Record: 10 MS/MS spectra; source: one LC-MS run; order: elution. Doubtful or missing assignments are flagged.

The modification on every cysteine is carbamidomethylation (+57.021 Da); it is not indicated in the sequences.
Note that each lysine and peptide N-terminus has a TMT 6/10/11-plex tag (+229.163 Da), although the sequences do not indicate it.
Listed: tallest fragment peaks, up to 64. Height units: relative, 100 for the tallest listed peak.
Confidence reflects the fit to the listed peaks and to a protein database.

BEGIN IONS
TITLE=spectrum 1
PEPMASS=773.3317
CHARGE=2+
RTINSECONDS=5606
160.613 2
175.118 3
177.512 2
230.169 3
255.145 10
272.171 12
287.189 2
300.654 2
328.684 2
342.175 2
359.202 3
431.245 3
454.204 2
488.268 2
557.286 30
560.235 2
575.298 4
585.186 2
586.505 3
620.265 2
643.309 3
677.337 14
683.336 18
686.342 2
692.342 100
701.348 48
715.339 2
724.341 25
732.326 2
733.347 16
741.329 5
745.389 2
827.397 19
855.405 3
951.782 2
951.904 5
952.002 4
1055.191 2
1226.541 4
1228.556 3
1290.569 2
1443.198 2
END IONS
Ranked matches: {"GGSGSPS[Phospho]GGM[Oxidation]SSPR": "fair, 75%", "GGSGS[Phospho]PSGGM[Oxidation]SSPR": "speculative, 10%", "GGSGSPSGGM[Oxidation]S[Phospho]SPR": "speculative, 10%"}
Peak labels for the first candidate:
y1	175.118
tag ion	230.169
y2-NH3	255.145
y2	272.171
b1	287.189
y3-NH3	342.175
y3	359.202
b3	431.245
b4	488.268
b5-H2O	557.286
b5	575.298
y7-CH4SO	643.309
p-H3PO4(2+)	724.341
p-CH4SO(2+)	741.329

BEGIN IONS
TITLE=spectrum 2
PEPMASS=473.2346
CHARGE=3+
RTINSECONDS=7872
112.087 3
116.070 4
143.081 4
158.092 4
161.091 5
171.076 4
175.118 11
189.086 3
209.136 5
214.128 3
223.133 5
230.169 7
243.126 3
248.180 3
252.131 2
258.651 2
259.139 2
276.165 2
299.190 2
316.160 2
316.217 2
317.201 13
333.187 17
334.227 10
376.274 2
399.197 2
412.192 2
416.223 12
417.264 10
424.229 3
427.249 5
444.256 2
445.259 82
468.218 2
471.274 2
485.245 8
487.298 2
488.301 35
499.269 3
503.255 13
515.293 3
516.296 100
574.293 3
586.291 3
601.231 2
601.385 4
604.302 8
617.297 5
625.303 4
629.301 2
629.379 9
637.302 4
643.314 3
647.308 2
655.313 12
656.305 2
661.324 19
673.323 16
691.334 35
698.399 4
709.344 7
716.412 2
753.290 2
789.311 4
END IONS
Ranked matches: {"SQAISTST[Phospho]GTR": "good, 90%", "SQAISTS[Phospho]TGTR": "speculative, 10%"}
Explained intensity: 74%
Peak labels for the first candidate:
imm R-NH3	112.087
y1-NH3	158.092
int. ST-CO	161.091
int. ST-H2O	171.076
y1	175.118
int. ST	189.086
tag ion	230.169
y5-H3PO4(2+)	252.131
y2-NH3	259.139
y2	276.165
y3-NH3	316.160
b1	317.201
y3	333.187
y4-H3PO4	416.223
a2	417.264
b2-H2O	427.249
b2	445.259
a3	488.301
b3-NH3	499.269
y5-H3PO4	503.255
b3	516.296
y5	601.231
a4	601.385
y6-H3PO4	604.302
b4	629.379
y7-H3PO4	691.334
b5-H2O	698.399
p(2+)	709.344
b5	716.412
y7	789.311

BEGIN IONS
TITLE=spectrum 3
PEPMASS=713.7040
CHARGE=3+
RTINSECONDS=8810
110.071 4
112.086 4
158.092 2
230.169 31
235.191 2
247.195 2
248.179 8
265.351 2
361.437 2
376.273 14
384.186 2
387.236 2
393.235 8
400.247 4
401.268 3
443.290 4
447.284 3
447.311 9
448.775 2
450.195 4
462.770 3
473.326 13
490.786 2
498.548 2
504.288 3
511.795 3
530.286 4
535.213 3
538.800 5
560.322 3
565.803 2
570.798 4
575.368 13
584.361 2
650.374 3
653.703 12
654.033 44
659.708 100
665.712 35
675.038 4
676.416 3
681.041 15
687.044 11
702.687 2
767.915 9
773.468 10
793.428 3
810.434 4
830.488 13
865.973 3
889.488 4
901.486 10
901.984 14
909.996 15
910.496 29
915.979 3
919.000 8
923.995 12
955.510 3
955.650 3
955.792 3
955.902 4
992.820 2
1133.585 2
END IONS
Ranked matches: {"GRPMRPM[Oxidation]S[Phospho]AGPTGAAK": "good, 85%", "GRPM[Oxidation]RPMS[Phospho]AGPTGAAK": "speculative, 10%"}
Explained intensity: 22%
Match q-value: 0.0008
Peak labels for the first candidate:
imm R-NH3	112.086
tag ion	230.169
y1	376.273
y6(2+)	387.236
b2	443.290
y2	447.311
b6(2+)	462.770
b8-H3PO4(2+)	570.798
y4	575.368
y5	676.416
p-H3PO4(3+)	681.041
y6	773.468
y7	830.488

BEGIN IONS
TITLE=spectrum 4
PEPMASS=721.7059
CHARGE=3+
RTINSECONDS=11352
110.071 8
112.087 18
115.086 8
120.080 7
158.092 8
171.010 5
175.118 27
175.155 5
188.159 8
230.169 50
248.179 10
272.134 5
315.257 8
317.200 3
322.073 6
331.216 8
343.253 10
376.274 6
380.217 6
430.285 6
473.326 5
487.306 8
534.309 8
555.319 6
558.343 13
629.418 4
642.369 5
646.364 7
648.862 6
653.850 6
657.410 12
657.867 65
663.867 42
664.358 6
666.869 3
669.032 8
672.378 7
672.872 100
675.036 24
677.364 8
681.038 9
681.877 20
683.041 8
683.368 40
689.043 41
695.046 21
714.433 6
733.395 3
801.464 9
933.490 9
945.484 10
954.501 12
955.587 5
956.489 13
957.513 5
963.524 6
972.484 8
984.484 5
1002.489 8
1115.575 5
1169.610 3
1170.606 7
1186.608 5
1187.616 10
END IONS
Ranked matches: {"SSAGARPPRPGS[Phospho]SPVAFGR": "good, 85%", "none of these": "speculative, 15%"}
Explained intensity: 24%
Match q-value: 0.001
Peak labels:
imm R-NH3	112.087
imm F	120.080
y1-NH3	158.092
y1	175.118
tag ion	230.169
b1	317.200
b6(2+)	380.217
b9(2+)	555.319
y6	646.364
y13-H3PO4(2+)	653.850
b12-H3PO4(2+)	666.869
p-H3PO4(3+)	689.043
y7	733.395
y10-H3PO4	956.489

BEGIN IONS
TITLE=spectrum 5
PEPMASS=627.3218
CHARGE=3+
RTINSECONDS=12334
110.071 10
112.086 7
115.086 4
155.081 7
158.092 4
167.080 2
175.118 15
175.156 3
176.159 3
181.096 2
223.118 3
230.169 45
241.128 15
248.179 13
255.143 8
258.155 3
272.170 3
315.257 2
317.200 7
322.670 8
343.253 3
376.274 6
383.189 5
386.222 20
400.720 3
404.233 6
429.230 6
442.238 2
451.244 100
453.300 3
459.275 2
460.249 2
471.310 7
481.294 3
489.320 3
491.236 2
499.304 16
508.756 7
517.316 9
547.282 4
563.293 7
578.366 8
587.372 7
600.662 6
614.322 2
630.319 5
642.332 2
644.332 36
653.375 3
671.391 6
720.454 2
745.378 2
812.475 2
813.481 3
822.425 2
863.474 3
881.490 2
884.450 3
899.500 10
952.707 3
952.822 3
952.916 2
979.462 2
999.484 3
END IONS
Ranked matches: {"SS[Phospho]LPGIDTRPSTSPR": "good, 95%"}
Explained intensity: 64%
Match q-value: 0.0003
Peak labels:
imm R-NH3	112.086
int. PG	155.081
y1-NH3	158.092
y1	175.118
tag ion	230.169
y2-NH3	255.143
int. TR	258.155
y2	272.170
b1	317.200
y6(2+)	322.670
int. PGID	383.189
b2-H3PO4	386.222
y7(2+)	400.720
y4-H2O	442.238
y8(2+)	451.244
y4	460.249
b3-H3PO4	499.304
y9(2+)	508.756
y5	547.282
y12(2+)	642.332
y6	644.332
b5-H3PO4	653.375
b7-H3PO4	881.490
y8-NH3	884.450
b7	979.462
y9-NH3	999.484

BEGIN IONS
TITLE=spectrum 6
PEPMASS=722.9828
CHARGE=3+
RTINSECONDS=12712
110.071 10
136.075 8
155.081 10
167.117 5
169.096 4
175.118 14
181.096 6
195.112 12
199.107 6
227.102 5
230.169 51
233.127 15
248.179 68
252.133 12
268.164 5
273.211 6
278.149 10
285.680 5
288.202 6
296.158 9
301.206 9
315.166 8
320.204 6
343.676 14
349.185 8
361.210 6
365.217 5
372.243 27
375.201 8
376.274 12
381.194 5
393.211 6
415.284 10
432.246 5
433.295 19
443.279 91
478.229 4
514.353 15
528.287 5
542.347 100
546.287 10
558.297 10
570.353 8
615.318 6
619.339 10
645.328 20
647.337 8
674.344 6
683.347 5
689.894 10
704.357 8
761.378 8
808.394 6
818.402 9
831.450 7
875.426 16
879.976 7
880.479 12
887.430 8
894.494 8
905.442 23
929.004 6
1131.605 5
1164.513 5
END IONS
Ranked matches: {"MAGGTGGGGSSDPYSGGSS[Phospho]LR": "tentative, 50%", "MAGGTGGGGSSDPYSGGS[Phospho]SLR": "tentative, 45%", "MAGGTGGGGSSDPYS[Phospho]GGSSLR": "speculative, 5%"}
Peak labels for the first candidate:
imm Y	136.075
y1	175.118
tag ion	230.169
y2	288.202
b1	361.210
b2	432.246
b4	546.287
y6-H3PO4	558.297
a5	619.339
y7-H3PO4	645.328
b5	647.337
b6	704.357
b7	761.378
y8-H3PO4	808.394
b8	818.402
b9	875.426
y9-H3PO4	905.442
b12	1164.513

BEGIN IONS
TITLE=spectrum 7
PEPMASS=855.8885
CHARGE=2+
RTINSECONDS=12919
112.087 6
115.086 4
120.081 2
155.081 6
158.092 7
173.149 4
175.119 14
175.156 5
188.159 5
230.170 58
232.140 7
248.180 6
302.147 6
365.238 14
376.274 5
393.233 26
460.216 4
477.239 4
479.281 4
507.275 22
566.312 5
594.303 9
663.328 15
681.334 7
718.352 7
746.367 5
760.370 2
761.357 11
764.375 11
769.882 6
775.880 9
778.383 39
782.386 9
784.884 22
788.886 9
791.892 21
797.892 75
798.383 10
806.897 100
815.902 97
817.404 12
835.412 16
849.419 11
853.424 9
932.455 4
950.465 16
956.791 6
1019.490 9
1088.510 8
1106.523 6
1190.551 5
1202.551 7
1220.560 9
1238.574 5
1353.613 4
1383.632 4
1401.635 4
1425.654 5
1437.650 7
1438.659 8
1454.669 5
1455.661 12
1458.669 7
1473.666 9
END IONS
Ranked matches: {"YNSS[Phospho]TAPGFGTSGR": "firm, 98%"}
Explained intensity: 52%
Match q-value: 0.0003
Peak labels:
imm R-NH3	112.087
imm F	120.081
int. PG	155.081
y1-NH3	158.092
y1	175.119
tag ion	230.170
y2	232.140
y3-NH3	302.147
a1	365.238
b1	393.233
y5-NH3	460.216
y5	477.239
a2	479.281
b2	507.275
a3	566.312
b3	594.303
b4-H3PO4	663.328
y7	681.334
y8-H2O	760.370
y8-NH3	761.357
b5-H3PO4	764.375
y8	778.383
p-H3PO4(2+)	806.897
b6-H3PO4	835.412
y9	849.419
y10	950.465
y11-H3PO4	1019.490
y12-H3PO4	1106.523
y13-H3PO4	1220.560

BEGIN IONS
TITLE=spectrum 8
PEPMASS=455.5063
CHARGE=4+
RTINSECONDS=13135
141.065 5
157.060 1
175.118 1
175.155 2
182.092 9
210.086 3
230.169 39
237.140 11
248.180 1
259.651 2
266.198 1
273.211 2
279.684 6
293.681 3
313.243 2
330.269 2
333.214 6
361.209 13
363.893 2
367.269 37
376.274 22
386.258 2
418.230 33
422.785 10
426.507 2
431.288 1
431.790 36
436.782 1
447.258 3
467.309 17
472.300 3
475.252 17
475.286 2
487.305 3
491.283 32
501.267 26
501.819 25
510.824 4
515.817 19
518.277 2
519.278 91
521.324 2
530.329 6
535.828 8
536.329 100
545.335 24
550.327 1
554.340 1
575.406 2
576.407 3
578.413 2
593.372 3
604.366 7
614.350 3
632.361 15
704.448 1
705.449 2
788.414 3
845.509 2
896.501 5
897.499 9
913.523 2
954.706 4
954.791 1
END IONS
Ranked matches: {"MGTLSS[Phospho]AEKK": "fair, 65%", "MGTLS[Phospho]SAEKK": "speculative, 35%"}
Peak labels for the first candidate:
tag ion	230.169
a1	333.214
b1	361.209
y2(2+)	367.269
y1	376.274
b2	418.230
y3-H2O(2+)	422.785
y3(2+)	431.790
y4(2+)	467.309
int. EK	487.305
a3	491.283
b3-H2O	501.267
y5-H3PO4(2+)	501.819
b3	519.278
y6-H3PO4(2+)	545.335
a4	604.366
b4-H2O	614.350
b4	632.361
b6-H3PO4	788.414

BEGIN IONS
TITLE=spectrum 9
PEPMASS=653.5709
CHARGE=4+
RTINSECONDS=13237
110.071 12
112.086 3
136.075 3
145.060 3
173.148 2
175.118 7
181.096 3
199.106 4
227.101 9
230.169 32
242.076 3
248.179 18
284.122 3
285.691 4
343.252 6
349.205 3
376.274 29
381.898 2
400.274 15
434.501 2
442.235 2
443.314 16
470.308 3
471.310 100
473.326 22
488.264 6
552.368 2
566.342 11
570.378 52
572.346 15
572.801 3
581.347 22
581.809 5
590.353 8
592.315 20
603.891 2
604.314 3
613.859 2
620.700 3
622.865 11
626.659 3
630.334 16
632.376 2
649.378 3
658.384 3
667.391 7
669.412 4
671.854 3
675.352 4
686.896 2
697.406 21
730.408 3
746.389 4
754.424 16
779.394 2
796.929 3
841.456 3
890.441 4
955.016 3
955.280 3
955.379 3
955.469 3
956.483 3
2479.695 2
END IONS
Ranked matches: {"LGAPEGSDGSAT[Phospho]PPRAST[Phospho]PPK": "tentative, 50%", "LGAPEGSDGSAT[Phospho]PPRAS[Phospho]TPPK": "speculative, 20%", "LGAPEGSDGS[Phospho]ATPPRAST[Phospho]PPK": "speculative, 20%", "LGAPEGSDGS[Phospho]ATPPRAS[Phospho]TPPK": "speculative, 5%"}
Peak labels for the first candidate:
imm R-NH3	112.086
int. GS	145.060
int. PE-CO	199.106
int. PE	227.101
tag ion	230.169
int. PEG	284.122
y3(2+)	285.691
b1	343.252
y1	376.274
b2	400.274
a3	443.314
b3	471.310
y2	473.326
y3-H2O	552.368
y3	570.378
y8-H2O(2+)	572.801
y9-H3PO4(2+)	581.347
y8(2+)	581.809
y9(2+)	630.334
a5	669.412
y10-H3PO4(2+)	671.854
b5	697.406
b6	754.424
y13-H3PO4(2+)	779.394
b7	841.456
b8	956.483

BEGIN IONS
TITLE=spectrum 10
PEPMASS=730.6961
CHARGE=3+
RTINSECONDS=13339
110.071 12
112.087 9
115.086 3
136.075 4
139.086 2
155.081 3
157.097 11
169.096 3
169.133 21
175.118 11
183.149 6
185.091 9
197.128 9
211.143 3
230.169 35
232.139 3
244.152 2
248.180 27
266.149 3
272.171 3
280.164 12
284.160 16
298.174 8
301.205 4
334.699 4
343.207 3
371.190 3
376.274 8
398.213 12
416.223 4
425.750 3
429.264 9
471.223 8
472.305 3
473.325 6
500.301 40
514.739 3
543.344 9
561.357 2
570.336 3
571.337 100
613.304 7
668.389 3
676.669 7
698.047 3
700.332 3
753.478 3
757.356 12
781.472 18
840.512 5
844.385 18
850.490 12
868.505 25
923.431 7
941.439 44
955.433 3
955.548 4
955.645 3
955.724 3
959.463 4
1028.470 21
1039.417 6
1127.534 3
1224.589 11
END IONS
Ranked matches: {"AGAAAPLSPVSPSGSGAS[Phospho]PSGR": "good, 90%"}
Explained intensity: 82%
Peak labels:
imm R-NH3	112.087
int. SP-CO	157.097
int. AP	169.096
int. PV-CO	169.133
y1	175.118
int. PL-CO	183.149
int. SP	185.091
int. PV	197.128
int. PL	211.143
tag ion	230.169
y2	232.139
int. SPV-H2O	266.149
int. PLS-H2O	280.164
int. SPV	284.160
int. PLS	298.174
b1	301.205
int. SPVS	371.190
y4-H2O	398.213
y4	416.223
b3	429.264
y11-H3PO4(2+)	471.223
a4	472.305
b4	500.301
y12-H3PO4(2+)	514.739
a5	543.344
b5	571.337
y7-H3PO4	613.304
b6	668.389
y8-H3PO4	700.332
a7	753.478
y9-H3PO4	757.356
b7	781.472
a8	840.512
y10-H3PO4	844.385
b8-H2O	850.490
b8	868.505
y11-H3PO4	941.439
y12-H3PO4	1028.470
y11	1039.417
y13-H3PO4	1127.534
y14-H3PO4	1224.589

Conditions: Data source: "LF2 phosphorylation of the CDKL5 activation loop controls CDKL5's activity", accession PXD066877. Organism(s): Chlamydomonas reinhardtii. Flagella proteins separated by SDS-PAGE, in-gel trypsin digestion, TMT 6-plex labelling, high-pH reversed-phase fractionation (8 fractions) or Fe-NTA phosphopeptide enrichment; nanoLC C18 on Q Exactive Plus or Orbitrap Fusion. Experimental condition: method: TMT 6-plex, Q Exactive Plus. The enzyme used for digestion was trypsin. Fragmentation type: HCD.